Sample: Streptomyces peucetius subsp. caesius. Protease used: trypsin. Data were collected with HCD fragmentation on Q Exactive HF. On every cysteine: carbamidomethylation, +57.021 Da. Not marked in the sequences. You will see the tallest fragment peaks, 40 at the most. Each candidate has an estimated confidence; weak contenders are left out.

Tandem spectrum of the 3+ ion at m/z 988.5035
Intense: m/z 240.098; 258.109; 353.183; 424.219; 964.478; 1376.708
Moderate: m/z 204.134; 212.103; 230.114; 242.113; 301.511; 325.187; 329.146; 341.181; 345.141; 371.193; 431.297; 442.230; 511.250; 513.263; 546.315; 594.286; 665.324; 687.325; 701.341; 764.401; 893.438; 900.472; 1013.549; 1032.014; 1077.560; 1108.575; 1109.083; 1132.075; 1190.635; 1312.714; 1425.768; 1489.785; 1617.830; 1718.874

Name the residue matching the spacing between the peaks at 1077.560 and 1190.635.
The spacing comes out at 113.075. That corresponds to leucine or isoleucine (L/I), residue mass 113.084.

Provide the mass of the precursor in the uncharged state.
Mass (neutral) 2962.489 Da, computed as (m/z − 1.00728) × 3.

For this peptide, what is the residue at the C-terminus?
Lysine, K.

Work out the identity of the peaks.
204.134	y(2) +GK
431.297	y(4) +KV
546.315	y(5) +D
764.401	y(7) +AM(ox)
893.438	y(8) +E
964.478	y(9) +A
1077.560	y(10) +I
1190.635	y(11) +L
1376.708	y(13) +GE
1489.785	y(14) +I
1617.830	y(15) +Q
1718.874	y(16) +T
1032.014	y(20)++
1132.075	y(22)++ +SI
258.109	b(2) +EQ
371.193	b(3) +I
442.230	b(4) +A
701.341	b(7) +STA
900.472	y(9)-CH4SO
1312.714	y(13)-CH4SO
240.098	b(2)-H2O
353.183	b(3)-H2O
424.219	b(4)-H2O
511.250	b(5)-H2O
230.114	a(2)
345.141	DTQ internal

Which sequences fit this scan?
EQIASTASISAADTQIGELIAEAM(ox)DKVGK
ID confidence: 0.99

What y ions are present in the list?
y2, y4, y5, y7, y8, y9, y10, y11, y13, y14, y15, y16, y20 and y22.

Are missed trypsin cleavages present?
1, on the C-terminal side of K26.

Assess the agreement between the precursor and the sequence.
We calculate m/z 988.5008, so the error is +2.8 ppm.

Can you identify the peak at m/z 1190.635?
m/z 1190.635 is identified as y(11), representing the last 11 residues (LIAEAMDKVGK), charge 1+.